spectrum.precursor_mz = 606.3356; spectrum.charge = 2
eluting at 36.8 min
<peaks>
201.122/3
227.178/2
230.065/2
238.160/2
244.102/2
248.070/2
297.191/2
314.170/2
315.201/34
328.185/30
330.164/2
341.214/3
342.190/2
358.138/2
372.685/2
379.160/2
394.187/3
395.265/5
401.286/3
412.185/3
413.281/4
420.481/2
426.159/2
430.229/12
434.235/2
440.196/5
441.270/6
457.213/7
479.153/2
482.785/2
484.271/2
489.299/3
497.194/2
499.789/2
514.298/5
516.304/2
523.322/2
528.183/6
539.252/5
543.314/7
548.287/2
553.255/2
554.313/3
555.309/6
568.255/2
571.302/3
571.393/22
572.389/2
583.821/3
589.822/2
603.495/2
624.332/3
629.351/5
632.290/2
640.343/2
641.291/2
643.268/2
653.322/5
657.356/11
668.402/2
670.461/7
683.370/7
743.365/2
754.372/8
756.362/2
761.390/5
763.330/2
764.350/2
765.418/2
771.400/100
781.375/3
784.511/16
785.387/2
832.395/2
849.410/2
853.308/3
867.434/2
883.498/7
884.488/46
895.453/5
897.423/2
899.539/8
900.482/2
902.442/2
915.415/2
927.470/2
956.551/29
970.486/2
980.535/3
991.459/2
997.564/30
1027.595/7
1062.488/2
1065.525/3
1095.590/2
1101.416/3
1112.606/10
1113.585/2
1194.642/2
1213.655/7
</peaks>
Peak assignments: {"y3 +PAK": 315.201, "y4 +D": 430.229, "y5 +L": 543.314, "y6 +N": 657.356, "y7 +N": 771.400, "y8 +I": 884.488, "y9 +L": 997.564, "y10 +D": 1112.606, "b3 +VDL": 328.185, "b4 +I": 441.270, "b5 +N": 555.309, "y2-NH3": 201.122, "y3-H2O": 297.191, "y7-NH3": 754.372, "y8-NH3^2": 434.235, "y9-NH3": 980.535, "y10-NH3^2": 548.287, "b7-NH3": 765.418}
Best candidate: VDLINNLDPAK
Confidence: 0.99
Monoisotopic mass: 1210.6558 Da
Share of listed intensity explained: 51%
Backbone bonds with an ion: 8 of 10
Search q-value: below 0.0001
Order not fixed by the main ion series: P9-K11
Another precursor seems to contribute: GEAGDNVGLLLR, charge 2, m/z 607.33; its peaks: y3 401.286, y5 571.393, b7 643.268, y6 670.461, y9 956.551, y10 1027.595

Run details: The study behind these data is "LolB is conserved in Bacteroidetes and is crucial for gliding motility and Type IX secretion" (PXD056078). The sample comes from Flavobacterium johnsoniae. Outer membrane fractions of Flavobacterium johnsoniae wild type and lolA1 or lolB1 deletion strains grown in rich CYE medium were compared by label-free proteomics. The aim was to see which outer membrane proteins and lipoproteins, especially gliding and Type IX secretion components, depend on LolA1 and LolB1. The digestion used trypsin. The data come from timsTOF Pro.